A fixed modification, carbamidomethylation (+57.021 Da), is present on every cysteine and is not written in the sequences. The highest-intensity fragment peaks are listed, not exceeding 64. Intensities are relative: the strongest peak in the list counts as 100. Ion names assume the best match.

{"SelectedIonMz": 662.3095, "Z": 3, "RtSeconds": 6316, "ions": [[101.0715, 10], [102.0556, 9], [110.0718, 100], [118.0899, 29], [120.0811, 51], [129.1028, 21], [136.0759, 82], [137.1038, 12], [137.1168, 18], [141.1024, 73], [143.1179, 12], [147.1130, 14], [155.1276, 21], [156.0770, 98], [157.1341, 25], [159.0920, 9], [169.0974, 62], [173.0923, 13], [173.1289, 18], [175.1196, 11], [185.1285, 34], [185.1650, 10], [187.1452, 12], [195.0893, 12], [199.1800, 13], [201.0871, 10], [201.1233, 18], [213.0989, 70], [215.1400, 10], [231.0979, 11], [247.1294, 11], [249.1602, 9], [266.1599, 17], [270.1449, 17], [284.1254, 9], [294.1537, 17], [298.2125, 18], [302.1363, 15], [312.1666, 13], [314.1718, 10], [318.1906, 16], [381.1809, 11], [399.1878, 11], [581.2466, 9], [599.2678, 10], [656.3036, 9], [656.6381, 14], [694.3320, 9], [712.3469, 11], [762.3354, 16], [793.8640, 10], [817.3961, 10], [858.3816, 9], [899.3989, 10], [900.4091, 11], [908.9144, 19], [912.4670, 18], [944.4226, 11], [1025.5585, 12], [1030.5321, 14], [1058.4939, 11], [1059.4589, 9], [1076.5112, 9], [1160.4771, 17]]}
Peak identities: 102.0556 -> imm E, 110.0718 -> imm H, 136.0759 -> imm Y, 141.1024 -> a2, 156.0770 -> y1, 169.0974 -> b2, 173.0923 -> internal-AT, 187.1452 -> internal-LT-28, 195.0893 -> y2-18, 201.0871 -> internal-EA, 213.0989 -> y2, 215.1400 -> internal-LT, 231.0979 -> internal-TE, 270.1449 -> b3, 284.1254 -> internal-ATE-18, 294.1537 -> y3-18, 302.1363 -> internal-ATE, 312.1666 -> y3, 314.1718 -> internal-AEL, 381.1809 -> b4-18, 399.1878 -> b4, 599.2678 -> b6, 656.3036 -> parent-18^3, 656.6381 -> parent-17^3, 694.3320 -> b7-18, 712.3469 -> b7, 762.3354 -> y7, 793.8640 -> y14^2, 858.3816 -> y15^2, 899.3989 -> y8, 900.4091 -> y8 M+1, 908.9144 -> y16^2, 944.4226 -> y17^2, 1160.4771 -> y10
First choice: PATEAELLTCHSAEYVGH
Confidence: very strong
Also possible: n/a
Mods: only the fixed ones
Formula: C85H129N23O30S
Calculated mass: 1983.8996 Da
Mass error: +3.5 ppm
Explained intensity: 63%
Bonds covered: 12 of 17
Measured neutral mass: 1983.907 Da
Order not fixed by the main ion series: A5-E6, T9-C10, S12-Y15

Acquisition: The sample comes from Homo sapiens. Sample details: material: formalin-fixed paraffin-embedded tumor tissue; clinical group: diffuse large B-cell lymphoma; mixed: patient tumor and super-SILAC cell line standard; extract: tryptic peptides, strong anion exchange fractionation. Note that fragmentation was by HCD.